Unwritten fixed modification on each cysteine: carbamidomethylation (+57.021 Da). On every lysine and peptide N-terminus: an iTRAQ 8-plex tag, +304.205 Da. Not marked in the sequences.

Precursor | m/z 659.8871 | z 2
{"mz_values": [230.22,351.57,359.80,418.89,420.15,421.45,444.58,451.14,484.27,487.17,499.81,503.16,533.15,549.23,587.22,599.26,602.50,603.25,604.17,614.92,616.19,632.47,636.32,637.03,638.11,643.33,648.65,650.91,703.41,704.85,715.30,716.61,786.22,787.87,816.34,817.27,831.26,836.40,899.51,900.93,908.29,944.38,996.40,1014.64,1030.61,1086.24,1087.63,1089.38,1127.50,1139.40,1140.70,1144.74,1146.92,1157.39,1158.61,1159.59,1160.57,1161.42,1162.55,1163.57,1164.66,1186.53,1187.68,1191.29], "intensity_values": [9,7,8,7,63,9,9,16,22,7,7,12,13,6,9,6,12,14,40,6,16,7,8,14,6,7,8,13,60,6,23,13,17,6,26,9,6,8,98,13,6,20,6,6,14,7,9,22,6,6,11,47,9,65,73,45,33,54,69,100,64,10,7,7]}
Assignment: DLAVLQAER - very high
Modifications: only the fixed ones
Precursor error: +2.8 ppm
Intensity explained: 35%
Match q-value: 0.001
Residues whose order the peaks leave open: A7-E8
Fragment ions: b_1 420.15 | y_4 503.16 | b_2 533.15 | y_5-17 599.26 | b_3 604.17 | y_5 616.19 | p-18(2+) 650.91 | b_4 703.41 | y_6 715.30 | y_7 786.22 | b_5 816.34 | b_5 M+1 817.27 | y_8 899.51 | b_6 944.38 | b_8-17 1127.50 | b_8 1144.74

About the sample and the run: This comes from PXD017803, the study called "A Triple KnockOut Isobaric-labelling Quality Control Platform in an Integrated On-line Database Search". This sample is of Saccharomyces cerevisiae origin. Proteins were proteolysed with trypsin. Fragmented using CID. Expect fragment mass errors of up to 0.5 m/z.